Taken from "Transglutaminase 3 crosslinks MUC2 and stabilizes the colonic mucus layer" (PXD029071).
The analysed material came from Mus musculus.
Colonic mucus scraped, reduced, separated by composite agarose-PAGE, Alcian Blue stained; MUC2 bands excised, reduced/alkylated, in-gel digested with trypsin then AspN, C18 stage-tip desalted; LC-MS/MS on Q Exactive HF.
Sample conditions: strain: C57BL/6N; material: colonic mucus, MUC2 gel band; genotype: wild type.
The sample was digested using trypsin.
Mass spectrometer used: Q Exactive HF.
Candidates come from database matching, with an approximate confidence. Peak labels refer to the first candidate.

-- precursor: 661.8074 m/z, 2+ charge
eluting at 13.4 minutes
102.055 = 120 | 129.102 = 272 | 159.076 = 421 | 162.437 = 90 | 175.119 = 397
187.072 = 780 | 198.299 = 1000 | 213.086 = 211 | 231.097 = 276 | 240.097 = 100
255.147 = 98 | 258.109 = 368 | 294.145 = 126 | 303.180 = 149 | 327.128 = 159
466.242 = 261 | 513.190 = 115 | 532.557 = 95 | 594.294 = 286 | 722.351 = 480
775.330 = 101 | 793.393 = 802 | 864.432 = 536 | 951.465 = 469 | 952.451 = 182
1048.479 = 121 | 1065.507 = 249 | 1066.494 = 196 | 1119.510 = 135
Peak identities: y1 +R (175.119) | y2 +Q (303.180) | y3 +Y (466.242) | y6 +AQQ (793.393) | y7 +A (864.432) | y8 +S (951.465) | y9 +N (1065.507) | b2 +DA (187.072) | b3 +A (258.109) | y9-NH3 (1048.479) | y10-NH3 (1119.510) | b3-H2O (240.097) | b6-NH3 (513.190) | a2 (159.076)
Leading candidate: DAANSAAQQYQR
ID confidence: 99%
Modified residues: none; Formula: C53H83N19O21; Calculated mass: 1321.6011 Da; Cleavages seen: 8 of 11; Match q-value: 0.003; Specificity: one end was not made by the enzyme